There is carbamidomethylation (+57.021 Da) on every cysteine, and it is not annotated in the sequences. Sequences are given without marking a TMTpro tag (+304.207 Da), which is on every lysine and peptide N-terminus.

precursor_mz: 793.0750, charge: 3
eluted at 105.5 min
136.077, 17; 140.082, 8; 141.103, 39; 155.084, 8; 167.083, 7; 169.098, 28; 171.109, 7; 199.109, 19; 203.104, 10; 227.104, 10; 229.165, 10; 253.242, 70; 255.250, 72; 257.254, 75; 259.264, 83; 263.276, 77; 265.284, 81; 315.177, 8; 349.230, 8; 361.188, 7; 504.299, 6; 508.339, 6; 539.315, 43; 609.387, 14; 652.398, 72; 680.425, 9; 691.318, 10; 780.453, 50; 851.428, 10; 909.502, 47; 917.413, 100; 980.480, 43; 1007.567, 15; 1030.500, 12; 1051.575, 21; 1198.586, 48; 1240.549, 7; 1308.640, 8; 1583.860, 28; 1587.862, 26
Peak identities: 136.077 = Imm-Y, 539.315 = b2, 652.398 = b3, 691.318 = y6, 780.453 = b4, 909.502 = b5, 917.413 = y8, 1030.500 = y9, 1051.575 = b7, 1198.586 = y11, 1308.640 = y12-H2O
Putative IDs:
1. AYLQEAAQPALPEACSTPR (prob. 99%)
Mods: only the fixed ones
Calculated mass: 2376.2068 Da
Explained intensity: 35%
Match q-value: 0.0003

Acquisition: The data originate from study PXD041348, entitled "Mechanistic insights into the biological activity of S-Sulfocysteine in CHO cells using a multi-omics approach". The sample originates from Cricetulus griseus. Cleavage enzyme: trypsin. Instrument for these spectra: timsTOF Pro.